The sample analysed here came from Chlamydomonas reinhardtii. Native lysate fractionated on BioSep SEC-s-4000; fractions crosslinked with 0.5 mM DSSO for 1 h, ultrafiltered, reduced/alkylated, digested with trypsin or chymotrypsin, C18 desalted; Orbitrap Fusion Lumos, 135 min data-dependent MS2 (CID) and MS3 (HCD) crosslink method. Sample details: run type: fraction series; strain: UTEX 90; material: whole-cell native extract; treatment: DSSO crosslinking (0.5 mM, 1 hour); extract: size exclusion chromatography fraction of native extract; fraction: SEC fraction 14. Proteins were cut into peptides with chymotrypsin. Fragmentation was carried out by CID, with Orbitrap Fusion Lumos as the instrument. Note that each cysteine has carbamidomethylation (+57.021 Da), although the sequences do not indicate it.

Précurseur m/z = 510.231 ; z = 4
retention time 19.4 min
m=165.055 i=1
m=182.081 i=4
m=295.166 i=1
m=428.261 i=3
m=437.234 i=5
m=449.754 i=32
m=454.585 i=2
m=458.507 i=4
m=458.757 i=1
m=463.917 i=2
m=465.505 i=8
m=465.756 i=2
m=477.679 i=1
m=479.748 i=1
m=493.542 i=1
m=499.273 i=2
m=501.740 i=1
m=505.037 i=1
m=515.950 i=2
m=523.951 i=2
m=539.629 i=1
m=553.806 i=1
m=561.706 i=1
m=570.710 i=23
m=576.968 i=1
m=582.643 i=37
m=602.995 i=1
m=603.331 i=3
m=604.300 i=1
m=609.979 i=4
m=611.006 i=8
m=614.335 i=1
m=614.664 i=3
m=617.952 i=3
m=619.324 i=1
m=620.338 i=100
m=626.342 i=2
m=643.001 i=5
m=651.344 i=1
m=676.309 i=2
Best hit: DAKNM[Oxidation]M[Oxidation]CAADPRHGRYL
Match probability: 90%
Other contenders: n/a
Modifications: oxidation on M5 and oxidation on M6; Formula: C82H132N28O27S3; Theoretical neutral mass: 2036.8979 Da; Explained intensity: 22%; Bond coverage: 4 of 16; Protein: Tubulin beta-1/beta-2 chain (TUBB1, P04690); Protein's organism: Chlamydomonas reinhardtii; Order not shown by the fragments: D1-A2, K3-A8, A9-D10, P11-R15, Y16-L17
Interpreted peaks:
* 295.166 = y2
* 449.754 = y7^2
* 477.679 = b8^2
* 561.706 = b10-18^2
* 570.710 = b10^2
* 617.952 = y15^3